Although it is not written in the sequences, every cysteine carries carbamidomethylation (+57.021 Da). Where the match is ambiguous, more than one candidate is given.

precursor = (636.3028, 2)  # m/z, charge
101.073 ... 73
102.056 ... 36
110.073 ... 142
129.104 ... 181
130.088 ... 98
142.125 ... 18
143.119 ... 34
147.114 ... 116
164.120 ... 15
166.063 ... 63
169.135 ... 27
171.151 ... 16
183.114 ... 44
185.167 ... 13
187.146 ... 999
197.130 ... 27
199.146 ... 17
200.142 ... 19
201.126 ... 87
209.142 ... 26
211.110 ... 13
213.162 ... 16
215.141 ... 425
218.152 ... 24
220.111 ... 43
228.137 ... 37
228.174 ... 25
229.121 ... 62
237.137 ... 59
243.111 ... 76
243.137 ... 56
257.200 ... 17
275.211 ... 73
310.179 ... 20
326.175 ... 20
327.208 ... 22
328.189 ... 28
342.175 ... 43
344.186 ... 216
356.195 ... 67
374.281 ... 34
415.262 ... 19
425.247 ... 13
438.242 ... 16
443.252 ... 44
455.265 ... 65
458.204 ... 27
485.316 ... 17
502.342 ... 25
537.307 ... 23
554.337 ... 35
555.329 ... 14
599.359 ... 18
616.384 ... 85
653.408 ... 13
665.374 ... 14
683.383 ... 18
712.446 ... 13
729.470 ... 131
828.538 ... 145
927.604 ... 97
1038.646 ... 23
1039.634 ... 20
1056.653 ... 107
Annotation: none
Peptide: no reliable match

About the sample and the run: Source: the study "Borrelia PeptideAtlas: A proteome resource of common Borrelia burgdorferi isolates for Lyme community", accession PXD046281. Sample source (organism): Borreliella burgdorferi.